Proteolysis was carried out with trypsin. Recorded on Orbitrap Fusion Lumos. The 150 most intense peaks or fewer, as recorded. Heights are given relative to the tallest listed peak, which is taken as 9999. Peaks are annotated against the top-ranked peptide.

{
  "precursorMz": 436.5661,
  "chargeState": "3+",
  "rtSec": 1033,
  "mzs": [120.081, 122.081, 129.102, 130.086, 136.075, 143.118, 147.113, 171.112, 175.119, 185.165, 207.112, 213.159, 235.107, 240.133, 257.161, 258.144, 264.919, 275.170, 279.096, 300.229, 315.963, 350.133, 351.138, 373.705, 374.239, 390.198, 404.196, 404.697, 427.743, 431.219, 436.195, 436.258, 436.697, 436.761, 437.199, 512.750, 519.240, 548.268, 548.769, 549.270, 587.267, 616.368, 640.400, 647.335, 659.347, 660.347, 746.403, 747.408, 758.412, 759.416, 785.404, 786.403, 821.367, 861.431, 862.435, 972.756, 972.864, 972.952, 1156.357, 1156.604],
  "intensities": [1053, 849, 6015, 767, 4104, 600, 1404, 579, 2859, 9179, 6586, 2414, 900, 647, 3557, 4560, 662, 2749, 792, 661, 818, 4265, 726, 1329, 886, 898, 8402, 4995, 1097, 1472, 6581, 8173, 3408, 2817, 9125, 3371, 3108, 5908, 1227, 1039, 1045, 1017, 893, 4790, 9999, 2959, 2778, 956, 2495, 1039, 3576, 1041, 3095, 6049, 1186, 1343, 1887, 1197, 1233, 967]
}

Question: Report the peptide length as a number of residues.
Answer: Its length is 11 residues.

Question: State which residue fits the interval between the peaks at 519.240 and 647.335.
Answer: gap=128.095; residue=lysine (K); residue mass=128.095

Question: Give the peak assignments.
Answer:
- y1-H2O, 129.102
- y1-NH3, 130.086
- imm. Y, 136.075
- VA-CO internal, 143.118
- y1, 147.113
- VA internal, 171.112
- a2, 185.165
- AY-CO internal, 207.112
- b2, 213.159
- AY internal, 235.107
- y2-H2O, 257.161
- y2-NH3, 258.144
- y2, 275.170
- YD internal, 279.096
- AYD internal, 350.133
- AYD internal iso1, 351.138
- y6²⁺, 373.705
- y3, 390.198
- y7²⁺, 431.219
- y8²⁺, 512.750
- y4, 519.240
- y9²⁺, 548.268
- y9²⁺ iso1, 548.769
- y9²⁺ iso2, 549.270
- y5, 647.335
- y6, 746.403
- y6 iso1, 747.408
- y7, 861.431
- y7 iso1, 862.435

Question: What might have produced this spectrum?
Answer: IVAYDVKEDQK
Match confidence: 0.99

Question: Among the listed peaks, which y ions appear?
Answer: y1, y2, y3, y4, y5, y6, y7, y8 and y9.

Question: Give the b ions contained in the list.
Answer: b2.

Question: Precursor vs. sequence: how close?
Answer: m/z calculated: 436.5662. Resulting error: -0.3 ppm.

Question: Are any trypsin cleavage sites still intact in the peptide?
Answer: 1; cleavage was missed after K7.